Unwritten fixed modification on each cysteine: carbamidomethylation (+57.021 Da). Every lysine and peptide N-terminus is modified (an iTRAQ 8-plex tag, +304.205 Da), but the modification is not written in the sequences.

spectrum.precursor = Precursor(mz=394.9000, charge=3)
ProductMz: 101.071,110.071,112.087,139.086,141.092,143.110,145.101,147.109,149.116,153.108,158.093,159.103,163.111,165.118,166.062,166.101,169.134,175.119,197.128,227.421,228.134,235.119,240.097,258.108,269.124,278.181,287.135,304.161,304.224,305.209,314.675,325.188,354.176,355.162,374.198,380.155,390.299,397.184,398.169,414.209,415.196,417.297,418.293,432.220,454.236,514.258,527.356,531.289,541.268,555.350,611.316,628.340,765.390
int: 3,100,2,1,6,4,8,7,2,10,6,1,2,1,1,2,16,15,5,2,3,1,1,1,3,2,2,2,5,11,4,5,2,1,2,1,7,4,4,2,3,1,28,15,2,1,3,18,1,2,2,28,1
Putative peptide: IHPVQER (fairly confident, 90%) / LHPVQER (doubtful, 10%)
Leucine and isoleucine cannot be told apart here.
Chemical formula: C45[13C]7H87N16[15N]O14
Theoretical neutral mass: 1181.6824 Da
Precursor neutral mass: 1181.678 Da
Residues whose order the peaks leave open: none
Fragment ions for the leading candidate:
101.071: immonium Q
110.071: immonium H
112.087: immonium R-NH3
158.093: y1-NH3
169.134: int. PV-CO
175.119: y1
197.128: int. PV
228.134: int. VQ
235.119: int. HP
240.097: int. QE-H2O
258.108: int. QE
278.181: b2(2+)
287.135: y2-NH3
304.161: y2
314.675: y5(2+)
325.188: int. PVQ
374.198: y6-H2O(2+)
390.299: a1
414.209: y3-H2O
415.196: y3-NH3
418.293: b1
432.220: y3
514.258: y4-NH3
527.356: a2
531.289: y4
555.350: b2
611.316: y5-NH3
628.340: y5
765.390: y6

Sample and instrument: This one is from Capra hircus. Experimental condition: strain: Anhui white goat; material: ovary; itraq mix: prepubertal and pubertal ovaries. Protein cleavage by trypsin. Note that the instrument was Q Exactive HF.